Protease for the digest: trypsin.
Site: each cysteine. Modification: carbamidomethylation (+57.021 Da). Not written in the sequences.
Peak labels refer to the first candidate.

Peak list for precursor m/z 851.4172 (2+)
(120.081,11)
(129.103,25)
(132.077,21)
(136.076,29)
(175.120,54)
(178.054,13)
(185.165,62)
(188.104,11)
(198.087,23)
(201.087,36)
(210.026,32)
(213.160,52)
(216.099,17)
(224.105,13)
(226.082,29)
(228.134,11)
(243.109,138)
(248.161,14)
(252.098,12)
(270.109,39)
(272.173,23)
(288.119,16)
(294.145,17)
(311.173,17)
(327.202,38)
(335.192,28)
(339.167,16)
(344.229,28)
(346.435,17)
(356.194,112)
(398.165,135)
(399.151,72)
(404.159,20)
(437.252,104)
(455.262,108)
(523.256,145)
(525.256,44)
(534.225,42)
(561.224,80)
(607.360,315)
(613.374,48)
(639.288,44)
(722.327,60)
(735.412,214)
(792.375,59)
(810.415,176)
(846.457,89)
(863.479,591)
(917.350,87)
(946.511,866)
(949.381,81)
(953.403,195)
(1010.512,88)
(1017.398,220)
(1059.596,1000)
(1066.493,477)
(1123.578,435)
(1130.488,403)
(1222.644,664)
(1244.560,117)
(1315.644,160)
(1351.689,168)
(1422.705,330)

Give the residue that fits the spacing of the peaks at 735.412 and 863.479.
With a residue mass of 128.059, glutamine (Q) matches the gap of 128.067.

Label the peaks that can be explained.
[(175.120, "y1 +R"), (437.252, "y3 +YV"), (607.360, "y5 +GL"), (735.412, "y6 +Q"), (863.479, "y7 +Q"), (1010.512, "y8 +M[Oxidation]"), (216.099, "b2 +QS"), (846.457, "y7-17"), (946.511, "y8-64"), (1059.596, "y9-64"), (198.087, "b2-18"), (270.109, "b3-17"), (398.165, "b4-18"), (399.151, "b4-17"), (188.104, "a2"), (288.119, "internal SAE"), (404.159, "internal M[Oxidation]QQ"), (136.076, "imm(Y)")]

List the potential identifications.
QSAEYLM[Oxidation]QQGLYVR
Probability correct: 99%

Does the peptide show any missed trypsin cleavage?
None were missed.

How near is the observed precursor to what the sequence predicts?
The m/z calculates to 851.4169, so the error is +0.4 ppm.